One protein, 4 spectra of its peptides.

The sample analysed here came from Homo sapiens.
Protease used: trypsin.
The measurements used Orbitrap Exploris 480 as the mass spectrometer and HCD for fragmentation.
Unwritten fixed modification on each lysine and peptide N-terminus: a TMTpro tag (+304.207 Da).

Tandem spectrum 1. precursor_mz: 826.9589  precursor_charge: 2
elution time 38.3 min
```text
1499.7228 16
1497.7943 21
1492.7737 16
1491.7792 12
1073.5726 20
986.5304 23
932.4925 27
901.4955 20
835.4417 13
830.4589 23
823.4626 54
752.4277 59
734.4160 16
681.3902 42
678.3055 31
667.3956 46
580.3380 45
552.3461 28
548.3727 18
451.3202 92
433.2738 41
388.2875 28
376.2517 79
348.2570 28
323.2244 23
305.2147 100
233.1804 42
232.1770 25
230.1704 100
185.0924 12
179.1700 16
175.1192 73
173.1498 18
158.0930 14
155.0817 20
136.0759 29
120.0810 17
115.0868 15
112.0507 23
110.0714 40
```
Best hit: AGFTAAYSEK (almost certain, 99%)
Matched peaks:
```text
1499.7228 16 = unknown
1497.7943 21 = unknown
1492.7737 16 = unknown
1491.7792 12 = unknown
1073.5726 20 = unknown
986.5304 23 = b7
932.4925 27 = unknown
901.4955 20 = y5
835.4417 13 = unknown
830.4589 23 = y4
823.4626 54 = b6
752.4277 59 = b5
734.4160 16 = b5-H2O
681.3902 42 = b4
678.3055 31 = unknown
667.3956 46 = y3
580.3380 45 = b3
552.3461 28 = a3
548.3727 18 = unknown
451.3202 92 = y1
433.2738 41 = b2
388.2875 28 = unknown
376.2517 79 = b1
348.2570 28 = a1
323.2244 23 = unknown
305.2147 100 = tag ion
233.1804 42 = unknown
232.1770 25 = unknown
230.1704 100 = unknown
185.0924 12 = unknown
179.1700 16 = unknown
175.1192 73 = unknown
173.1498 18 = unknown
158.0930 14 = unknown
155.0817 20 = unknown
136.0759 29 = immonium Y
120.0810 17 = immonium F
115.0868 15 = unknown
112.0507 23 = unknown
110.0714 40 = unknown
```

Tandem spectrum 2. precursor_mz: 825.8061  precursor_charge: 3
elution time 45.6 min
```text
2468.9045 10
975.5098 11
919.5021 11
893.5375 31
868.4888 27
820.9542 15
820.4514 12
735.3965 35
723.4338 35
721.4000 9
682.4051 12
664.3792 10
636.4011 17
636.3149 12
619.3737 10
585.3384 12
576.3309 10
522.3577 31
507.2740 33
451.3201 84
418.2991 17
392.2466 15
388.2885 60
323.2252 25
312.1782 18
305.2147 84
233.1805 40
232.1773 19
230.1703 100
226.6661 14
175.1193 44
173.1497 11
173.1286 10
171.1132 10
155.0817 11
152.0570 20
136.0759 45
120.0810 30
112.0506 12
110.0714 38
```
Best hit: SDEKTWNLGLSNAK (almost certain, 99%)
Matched peaks:
```text
2468.9045 10 = unknown
975.5098 11 = unknown
919.5021 11 = unknown
893.5375 31 = y6
868.4888 27 = unknown
820.9542 15 = b9²⁺ 13C
820.4514 12 = b9²⁺
735.3965 35 = b7²⁺
723.4338 35 = y4
721.4000 9 = unknown
682.4051 12 = unknown
664.3792 10 = unknown
636.4011 17 = y3
636.3149 12 = b3
619.3737 10 = y3-NH3
585.3384 12 = b5²⁺
576.3309 10 = b5-H2O²⁺
522.3577 31 = y2
507.2740 33 = b2
451.3201 84 = y1
418.2991 17 = unknown
392.2466 15 = b1
388.2885 60 = unknown
323.2252 25 = unknown
312.1782 18 = unknown
305.2147 84 = tag ion
233.1805 40 = unknown
232.1773 19 = unknown
230.1703 100 = unknown
226.6661 14 = unknown
175.1193 44 = unknown
173.1497 11 = unknown
173.1286 10 = unknown
171.1132 10 = unknown
155.0817 11 = unknown
152.0570 20 = unknown
136.0759 45 = unknown
120.0810 30 = unknown
112.0506 12 = unknown
110.0714 38 = unknown
```

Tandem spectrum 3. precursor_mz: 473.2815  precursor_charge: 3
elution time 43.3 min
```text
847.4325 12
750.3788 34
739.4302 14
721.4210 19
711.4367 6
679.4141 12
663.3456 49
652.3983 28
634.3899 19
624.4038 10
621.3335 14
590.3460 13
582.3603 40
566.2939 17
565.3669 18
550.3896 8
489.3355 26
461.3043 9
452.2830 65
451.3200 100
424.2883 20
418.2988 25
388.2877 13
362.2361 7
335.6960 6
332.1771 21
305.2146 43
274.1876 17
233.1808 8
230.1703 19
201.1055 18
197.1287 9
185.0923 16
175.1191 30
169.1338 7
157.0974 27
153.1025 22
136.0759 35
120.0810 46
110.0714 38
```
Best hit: FISSPMK (almost certain, 99%)
Matched peaks:
```text
847.4325 12 = unknown
750.3788 34 = unknown
739.4302 14 = b4
721.4210 19 = b4-H2O
711.4367 6 = a4
679.4141 12 = y3
663.3456 49 = unknown
652.3983 28 = b3
634.3899 19 = b3-H2O
624.4038 10 = a3
621.3335 14 = unknown
590.3460 13 = unknown
582.3603 40 = y2
566.2939 17 = unknown
565.3669 18 = b2
550.3896 8 = unknown
489.3355 26 = unknown
461.3043 9 = unknown
452.2830 65 = b1
451.3200 100 = y1
424.2883 20 = a1
418.2988 25 = unknown
388.2877 13 = unknown
362.2361 7 = unknown
335.6960 6 = unknown
332.1771 21 = unknown
305.2146 43 = tag ion
274.1876 17 = unknown
233.1808 8 = unknown
230.1703 19 = unknown
201.1055 18 = unknown
197.1287 9 = unknown
185.0923 16 = internal SP
175.1191 30 = unknown
169.1338 7 = unknown
157.0974 27 = internal SP-CO
153.1025 22 = unknown
136.0759 35 = unknown
120.0810 46 = immonium F
110.0714 38 = unknown
```

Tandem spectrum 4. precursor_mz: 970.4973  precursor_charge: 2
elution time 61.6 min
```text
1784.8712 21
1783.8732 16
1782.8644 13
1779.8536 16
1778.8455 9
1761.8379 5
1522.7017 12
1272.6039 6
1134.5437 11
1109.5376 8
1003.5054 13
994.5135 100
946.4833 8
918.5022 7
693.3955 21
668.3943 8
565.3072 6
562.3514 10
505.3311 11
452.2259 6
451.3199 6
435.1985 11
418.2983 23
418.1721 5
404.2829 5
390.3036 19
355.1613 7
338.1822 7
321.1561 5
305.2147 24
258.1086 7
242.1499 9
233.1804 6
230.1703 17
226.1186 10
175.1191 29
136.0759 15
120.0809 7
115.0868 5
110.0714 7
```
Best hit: LSYYDGMIQLNYR (almost certain, 99%)
Matched peaks:
```text
1784.8712 21 = unknown
1783.8732 16 = unknown
1782.8644 13 = unknown
1779.8536 16 = unknown
1778.8455 9 = unknown
1761.8379 5 = unknown
1522.7017 12 = y12
1272.6039 6 = y10
1134.5437 11 = b7
1109.5376 8 = y9
1003.5054 13 = b6
994.5135 100 = y8
946.4833 8 = b5
918.5022 7 = unknown
693.3955 21 = unknown
668.3943 8 = b3
565.3072 6 = y4
562.3514 10 = unknown
505.3311 11 = b2
452.2259 6 = y3
451.3199 6 = unknown
435.1985 11 = y3-NH3
418.2983 23 = b1
418.1721 5 = unknown
404.2829 5 = unknown
390.3036 19 = a1
355.1613 7 = unknown
338.1822 7 = y2
321.1561 5 = y2-NH3
305.2147 24 = tag ion
258.1086 7 = unknown
242.1499 9 = internal IQ
233.1804 6 = unknown
230.1703 17 = unknown
226.1186 10 = unknown
175.1191 29 = y1
136.0759 15 = immonium Y
120.0809 7 = unknown
115.0868 5 = unknown
110.0714 7 = unknown
```

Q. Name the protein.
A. Cation-independent mannose-6-phosphate receptor (IGF2R, P11717).